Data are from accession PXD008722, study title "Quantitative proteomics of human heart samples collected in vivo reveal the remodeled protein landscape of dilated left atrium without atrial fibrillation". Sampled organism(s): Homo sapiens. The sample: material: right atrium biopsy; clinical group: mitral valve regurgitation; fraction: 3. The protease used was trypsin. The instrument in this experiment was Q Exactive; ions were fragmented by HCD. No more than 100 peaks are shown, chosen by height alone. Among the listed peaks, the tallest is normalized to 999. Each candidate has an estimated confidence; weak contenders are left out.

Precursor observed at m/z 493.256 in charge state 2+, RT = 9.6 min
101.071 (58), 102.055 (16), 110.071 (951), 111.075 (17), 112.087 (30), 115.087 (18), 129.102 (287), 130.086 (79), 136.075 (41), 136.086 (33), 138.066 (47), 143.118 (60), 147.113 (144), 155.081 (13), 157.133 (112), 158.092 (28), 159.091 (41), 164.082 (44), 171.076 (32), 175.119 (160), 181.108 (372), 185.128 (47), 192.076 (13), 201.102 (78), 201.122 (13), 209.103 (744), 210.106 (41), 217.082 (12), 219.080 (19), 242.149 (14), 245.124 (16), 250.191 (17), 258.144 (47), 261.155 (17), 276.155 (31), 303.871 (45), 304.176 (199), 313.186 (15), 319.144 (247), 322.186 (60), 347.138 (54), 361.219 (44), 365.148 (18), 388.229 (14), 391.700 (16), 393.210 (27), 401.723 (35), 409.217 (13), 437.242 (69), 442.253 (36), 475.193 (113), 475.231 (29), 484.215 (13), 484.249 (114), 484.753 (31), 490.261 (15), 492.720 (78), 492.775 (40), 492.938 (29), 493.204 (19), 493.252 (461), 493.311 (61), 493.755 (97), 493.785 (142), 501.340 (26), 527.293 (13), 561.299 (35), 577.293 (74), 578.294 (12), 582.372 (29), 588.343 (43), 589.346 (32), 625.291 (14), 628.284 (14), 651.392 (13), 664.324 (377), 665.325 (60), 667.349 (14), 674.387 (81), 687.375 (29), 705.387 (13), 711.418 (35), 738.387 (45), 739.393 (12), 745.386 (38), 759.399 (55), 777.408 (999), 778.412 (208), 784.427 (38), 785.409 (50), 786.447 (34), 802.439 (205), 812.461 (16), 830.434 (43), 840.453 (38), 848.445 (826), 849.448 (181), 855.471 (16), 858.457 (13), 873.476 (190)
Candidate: HALSSEVSR, probability 99%
Monoisotopic mass: 984.4989 Da
Share of listed intensity explained: 66%
Bond coverage: 7 of 8
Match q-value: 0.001
Protein match: Myomesin-1 (MYOM1, P52179)
Protein positions: 76-84
Organism: Homo sapiens
Precursor neutral mass: 984.497 Da
Cleavage: one end was not made by the enzyme
Order not shown by the fragments: V7-S8
Assigned peaks:
102.06 → immonium E
110.07 → immonium H
111.08 → immonium H iso1
112.09 → immonium R-NH3
157.13 → int. AL-CO
158.09 → y1-NH3+
175.12 → y1+
181.11 → a2+
185.13 → int. AL
201.12 → int. LS
209.10 → b2+
210.11 → b2+ iso1
217.08 → int. SE
245.12 → y2-NH3+
304.18 → b3-H2O+
322.19 → b3+
361.22 → y3+
409.22 → b4+
484.25 → precursor-H2O++
484.75 → precursor-H2O++ iso1
490.26 → y4+
493.25 → precursor++
493.76 → precursor++ iso1
577.29 → y5+
578.29 → y5+ iso1
625.29 → b6+
664.32 → y6+
665.33 → y6+ iso1
759.40 → y7-H2O+
777.41 → y7+
778.41 → y7+ iso1
830.43 → y8-H2O+
848.45 → y8+
849.45 → y8+ iso1